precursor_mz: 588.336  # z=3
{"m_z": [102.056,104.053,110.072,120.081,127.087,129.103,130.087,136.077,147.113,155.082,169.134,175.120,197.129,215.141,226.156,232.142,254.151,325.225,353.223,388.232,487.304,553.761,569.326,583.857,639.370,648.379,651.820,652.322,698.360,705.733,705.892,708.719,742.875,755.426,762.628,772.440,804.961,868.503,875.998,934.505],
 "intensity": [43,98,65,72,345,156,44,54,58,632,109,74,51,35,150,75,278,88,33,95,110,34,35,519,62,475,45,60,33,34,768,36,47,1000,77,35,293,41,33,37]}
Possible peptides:
- GPVVDEPALLAALREGR (confidence 0.99)
Elemental formula: C77H131N23O24 | Share of listed intensity explained: 81% | Protein: D-isomer specific 2-hydroxyacid dehydrogenase, NAD-binding domain conserved site (DEACI_1960, A0A8S0W476) | Position in protein: 226-242 | Species: Acididesulfobacillus acetoxydans | Measured neutral mass: 1761.986 Da | Order not shown by the fragments: P7-L10, A11-E15
Assignments:
| m/z | ion |
|---|---|
| 175.120 | y1 |
| 232.142 | y2 |
| 772.440 | y7 |
| 583.857 | y11++ |
| 648.379 | y12++ |
| 705.892 | y13++ |
| 755.426 | y14++ |
| 804.961 | y15++ |
| 569.326 | y16+++ |
| 155.082 | b2 |
| 254.151 | b3 |
| 353.223 | b4 |
| 868.503 | y8-NH3 |
| 639.370 | y12-H2O++ |
| 127.087 | a2 |
| 226.156 | a3 |
| 325.225 | a4 |
| 169.134 | int(PV-CO) |
| 197.129 | int(PV) |
| 102.056 | Imm-E |

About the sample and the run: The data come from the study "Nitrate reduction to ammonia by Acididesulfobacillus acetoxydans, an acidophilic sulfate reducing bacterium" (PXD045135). Taxon: Acididesulfobacillus acetoxydans. Sample details: strain: DSM 29876; material: cells; medium: anoxic basal medium with glycerol and yeast extract; time: mid-exponential phase; treatment: sulfate as electron acceptor (20 mM sulfate). Proteolysis was carried out with trypsin. Instrument used: Orbitrap Exploris 480. Fragmentation used: HCD.